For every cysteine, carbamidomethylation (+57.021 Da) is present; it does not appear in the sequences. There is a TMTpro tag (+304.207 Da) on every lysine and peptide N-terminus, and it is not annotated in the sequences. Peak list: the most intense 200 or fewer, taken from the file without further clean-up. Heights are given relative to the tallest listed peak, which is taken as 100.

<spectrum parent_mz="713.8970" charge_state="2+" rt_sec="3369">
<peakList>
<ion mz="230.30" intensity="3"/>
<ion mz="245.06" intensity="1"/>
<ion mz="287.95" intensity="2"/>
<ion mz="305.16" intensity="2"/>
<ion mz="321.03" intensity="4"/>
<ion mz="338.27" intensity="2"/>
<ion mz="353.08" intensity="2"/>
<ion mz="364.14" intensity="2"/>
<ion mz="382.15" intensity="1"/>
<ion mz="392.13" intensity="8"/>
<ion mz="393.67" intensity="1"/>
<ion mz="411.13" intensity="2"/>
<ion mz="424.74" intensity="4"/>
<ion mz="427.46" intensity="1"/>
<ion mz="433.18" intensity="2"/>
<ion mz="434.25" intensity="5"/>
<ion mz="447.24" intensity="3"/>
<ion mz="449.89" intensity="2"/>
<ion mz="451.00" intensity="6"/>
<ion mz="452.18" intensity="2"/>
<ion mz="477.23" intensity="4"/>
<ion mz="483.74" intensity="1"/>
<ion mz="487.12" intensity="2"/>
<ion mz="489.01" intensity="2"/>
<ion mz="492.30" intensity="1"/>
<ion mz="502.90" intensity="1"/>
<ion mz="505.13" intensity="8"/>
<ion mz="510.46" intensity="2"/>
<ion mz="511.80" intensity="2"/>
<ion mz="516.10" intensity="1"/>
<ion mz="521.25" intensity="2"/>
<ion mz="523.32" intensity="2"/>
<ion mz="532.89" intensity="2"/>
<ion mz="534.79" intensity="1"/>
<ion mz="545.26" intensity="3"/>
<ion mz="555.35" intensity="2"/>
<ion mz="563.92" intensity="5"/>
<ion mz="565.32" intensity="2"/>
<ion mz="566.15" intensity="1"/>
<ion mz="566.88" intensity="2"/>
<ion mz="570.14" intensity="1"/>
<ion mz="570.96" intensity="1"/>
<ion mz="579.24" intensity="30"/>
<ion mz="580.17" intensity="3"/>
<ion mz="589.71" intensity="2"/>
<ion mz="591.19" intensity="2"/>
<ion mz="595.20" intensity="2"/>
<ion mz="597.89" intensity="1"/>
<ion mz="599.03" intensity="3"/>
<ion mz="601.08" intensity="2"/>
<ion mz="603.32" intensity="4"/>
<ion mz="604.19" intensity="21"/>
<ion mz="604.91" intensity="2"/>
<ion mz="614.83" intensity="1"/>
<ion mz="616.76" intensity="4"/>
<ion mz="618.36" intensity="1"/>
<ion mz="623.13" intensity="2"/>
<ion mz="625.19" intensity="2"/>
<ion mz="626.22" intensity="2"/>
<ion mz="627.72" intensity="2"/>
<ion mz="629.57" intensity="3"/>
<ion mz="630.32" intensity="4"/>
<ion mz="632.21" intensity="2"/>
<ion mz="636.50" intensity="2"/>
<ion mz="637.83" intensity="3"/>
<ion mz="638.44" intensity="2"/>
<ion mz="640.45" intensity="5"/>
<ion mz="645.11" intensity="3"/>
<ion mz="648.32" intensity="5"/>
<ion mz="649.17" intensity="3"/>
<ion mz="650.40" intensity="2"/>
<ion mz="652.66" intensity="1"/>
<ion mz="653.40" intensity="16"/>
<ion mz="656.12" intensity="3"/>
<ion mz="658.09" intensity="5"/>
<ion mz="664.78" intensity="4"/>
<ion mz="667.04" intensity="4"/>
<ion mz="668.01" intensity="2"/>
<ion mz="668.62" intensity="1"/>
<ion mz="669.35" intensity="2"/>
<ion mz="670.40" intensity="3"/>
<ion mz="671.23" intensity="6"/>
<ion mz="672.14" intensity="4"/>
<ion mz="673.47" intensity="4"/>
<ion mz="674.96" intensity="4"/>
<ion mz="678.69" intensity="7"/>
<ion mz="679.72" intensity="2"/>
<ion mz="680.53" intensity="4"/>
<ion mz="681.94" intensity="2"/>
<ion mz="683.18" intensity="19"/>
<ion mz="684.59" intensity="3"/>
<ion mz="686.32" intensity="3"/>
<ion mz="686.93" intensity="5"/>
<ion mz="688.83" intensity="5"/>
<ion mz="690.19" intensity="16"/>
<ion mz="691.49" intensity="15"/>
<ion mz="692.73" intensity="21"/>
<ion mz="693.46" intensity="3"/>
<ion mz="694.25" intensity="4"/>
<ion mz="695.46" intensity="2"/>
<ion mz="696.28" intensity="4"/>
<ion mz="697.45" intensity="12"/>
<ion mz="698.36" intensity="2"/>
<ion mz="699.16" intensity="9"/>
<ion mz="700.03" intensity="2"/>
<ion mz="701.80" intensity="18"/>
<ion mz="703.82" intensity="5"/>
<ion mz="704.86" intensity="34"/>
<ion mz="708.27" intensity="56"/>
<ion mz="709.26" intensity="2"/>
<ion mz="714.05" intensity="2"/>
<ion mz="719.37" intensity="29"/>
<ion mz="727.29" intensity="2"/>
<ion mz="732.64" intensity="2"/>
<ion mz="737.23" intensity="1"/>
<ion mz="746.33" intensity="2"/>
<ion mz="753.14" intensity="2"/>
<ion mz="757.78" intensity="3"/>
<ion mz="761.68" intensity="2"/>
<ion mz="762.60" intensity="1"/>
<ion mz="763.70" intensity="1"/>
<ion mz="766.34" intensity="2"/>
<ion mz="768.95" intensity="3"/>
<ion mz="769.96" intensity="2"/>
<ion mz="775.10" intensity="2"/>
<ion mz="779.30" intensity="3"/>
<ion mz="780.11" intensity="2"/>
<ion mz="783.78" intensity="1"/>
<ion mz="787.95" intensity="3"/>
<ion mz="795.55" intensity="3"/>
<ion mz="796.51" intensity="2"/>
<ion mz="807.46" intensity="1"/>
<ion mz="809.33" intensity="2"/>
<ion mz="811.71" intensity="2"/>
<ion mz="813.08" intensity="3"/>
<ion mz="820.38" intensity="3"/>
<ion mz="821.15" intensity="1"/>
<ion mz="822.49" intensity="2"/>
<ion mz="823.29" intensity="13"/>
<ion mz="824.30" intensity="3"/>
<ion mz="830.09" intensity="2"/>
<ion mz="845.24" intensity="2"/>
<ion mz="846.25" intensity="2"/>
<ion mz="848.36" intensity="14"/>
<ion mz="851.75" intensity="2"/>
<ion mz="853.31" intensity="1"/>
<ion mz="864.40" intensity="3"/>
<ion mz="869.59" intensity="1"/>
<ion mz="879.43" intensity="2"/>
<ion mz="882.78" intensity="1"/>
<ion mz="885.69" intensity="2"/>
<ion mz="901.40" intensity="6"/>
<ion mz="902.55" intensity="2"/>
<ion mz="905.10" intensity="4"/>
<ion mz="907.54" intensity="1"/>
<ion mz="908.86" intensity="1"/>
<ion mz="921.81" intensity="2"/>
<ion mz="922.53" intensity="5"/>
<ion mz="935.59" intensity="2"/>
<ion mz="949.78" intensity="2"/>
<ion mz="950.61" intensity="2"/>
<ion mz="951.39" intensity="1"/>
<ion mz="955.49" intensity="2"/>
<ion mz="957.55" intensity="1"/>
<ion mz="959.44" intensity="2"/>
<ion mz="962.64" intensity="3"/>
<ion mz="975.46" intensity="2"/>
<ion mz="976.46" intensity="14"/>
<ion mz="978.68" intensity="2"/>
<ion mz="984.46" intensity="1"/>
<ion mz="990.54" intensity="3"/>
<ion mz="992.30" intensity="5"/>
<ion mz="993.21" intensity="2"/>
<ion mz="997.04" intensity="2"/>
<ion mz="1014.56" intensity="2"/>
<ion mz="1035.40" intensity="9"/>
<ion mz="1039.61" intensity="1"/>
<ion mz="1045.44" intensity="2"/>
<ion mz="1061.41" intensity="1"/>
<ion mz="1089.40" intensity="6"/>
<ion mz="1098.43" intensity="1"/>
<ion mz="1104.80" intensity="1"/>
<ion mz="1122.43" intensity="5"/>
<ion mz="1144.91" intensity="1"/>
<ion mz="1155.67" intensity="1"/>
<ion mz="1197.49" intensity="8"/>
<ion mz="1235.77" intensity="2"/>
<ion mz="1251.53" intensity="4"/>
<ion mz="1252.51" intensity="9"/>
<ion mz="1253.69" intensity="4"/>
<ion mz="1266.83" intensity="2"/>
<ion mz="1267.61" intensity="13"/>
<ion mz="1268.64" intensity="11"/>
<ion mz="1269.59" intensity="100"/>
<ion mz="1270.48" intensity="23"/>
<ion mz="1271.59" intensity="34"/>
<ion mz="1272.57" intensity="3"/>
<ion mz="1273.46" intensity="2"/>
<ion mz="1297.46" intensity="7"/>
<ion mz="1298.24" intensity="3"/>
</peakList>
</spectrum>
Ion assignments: 708.27 [y5] | 704.86 [p-18(2+)] | 579.24 [y4] | 719.37 [b4] | 604.19 [b3] | 690.19 [y5-18] | 976.46 [b6] | 848.36 [b5] | 823.29 [y6] | 1252.51 [b8] | 1035.40 [y8] | 505.13 [b2] | 392.13 [b1] | 321.03 [y2-17] | 1253.69 [b8 iso1] | 477.23 [a2] | 824.30 [y6 iso1] | 580.17 [y4 iso1] | 433.18 [y3-18] | 709.26 [y5 iso1]
Top candidate: SLVDEQLYR, very strong
Molecular formula: C57[13C]7H104N14[15N]2O20 | Error: +0.4 ppm | Share of listed intensity explained: 29% | Bond coverage: 7 of 8 | Protein: Unconventional myosin-XVIIIb (MYO18B, Q8IUG5) | Organism: Homo sapiens | Precursor neutral mass: 1425.779 Da

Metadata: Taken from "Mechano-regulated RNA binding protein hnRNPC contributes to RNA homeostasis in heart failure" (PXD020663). Species of origin: Homo sapiens. The digesting enzyme was trypsin. Tandem mass spectra were obtained on Orbitrap Fusion Lumos by means of CID fragmentation. MS2 resolution: low (0.5 m/z tolerance).